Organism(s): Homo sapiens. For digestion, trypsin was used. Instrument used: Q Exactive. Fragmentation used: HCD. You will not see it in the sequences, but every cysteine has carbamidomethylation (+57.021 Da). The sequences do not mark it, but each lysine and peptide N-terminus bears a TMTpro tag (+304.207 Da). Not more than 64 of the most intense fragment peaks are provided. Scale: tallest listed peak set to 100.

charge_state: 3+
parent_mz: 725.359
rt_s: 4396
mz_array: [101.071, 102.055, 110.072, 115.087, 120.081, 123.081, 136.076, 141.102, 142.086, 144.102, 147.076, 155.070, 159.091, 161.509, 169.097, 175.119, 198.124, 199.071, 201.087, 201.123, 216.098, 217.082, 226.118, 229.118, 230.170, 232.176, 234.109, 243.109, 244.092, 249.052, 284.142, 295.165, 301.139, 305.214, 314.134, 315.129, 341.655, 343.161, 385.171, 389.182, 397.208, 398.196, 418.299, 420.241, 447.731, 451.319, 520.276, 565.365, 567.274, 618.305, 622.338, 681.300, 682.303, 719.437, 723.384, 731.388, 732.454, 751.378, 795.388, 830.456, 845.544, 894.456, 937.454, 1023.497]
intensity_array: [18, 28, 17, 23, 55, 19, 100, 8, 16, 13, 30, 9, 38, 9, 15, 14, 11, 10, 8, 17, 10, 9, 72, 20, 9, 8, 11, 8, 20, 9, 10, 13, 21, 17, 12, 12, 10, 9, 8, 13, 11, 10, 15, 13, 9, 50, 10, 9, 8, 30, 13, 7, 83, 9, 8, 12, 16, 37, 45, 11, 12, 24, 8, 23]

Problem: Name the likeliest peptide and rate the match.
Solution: DM(+15.99)DLVEVNEAFAPQYL
Assignment confidence: 0.99

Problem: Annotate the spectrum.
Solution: 101.071 -> imm(Q) | 102.055 -> imm(E) | 120.081 -> imm(F) | 136.076 -> imm(Y) | 295.165 -> y2 | 305.214 -> tag ion | 315.129 -> int. NEA | 343.161 -> int. EVN | 389.182 -> int. PQY | 420.241 -> b1 | 520.276 -> y4 | 567.274 -> b2 | 618.305 -> b3-CH4SO | 682.303 -> b3 | 731.388 -> b4-CH4SO | 795.388 -> b4 | 830.456 -> b5-CH4SO | 894.456 -> b5 | 1023.497 -> b6

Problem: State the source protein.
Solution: 3-ketoacyl-CoA thiolase, mitochondrial (ACAA2, P42765), residues 313 to 328.

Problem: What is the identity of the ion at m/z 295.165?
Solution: The identity of the m/z 295.165 peak is y2: the last 2 residues (YL), charge 1+.

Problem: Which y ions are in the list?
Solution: y2 and y4.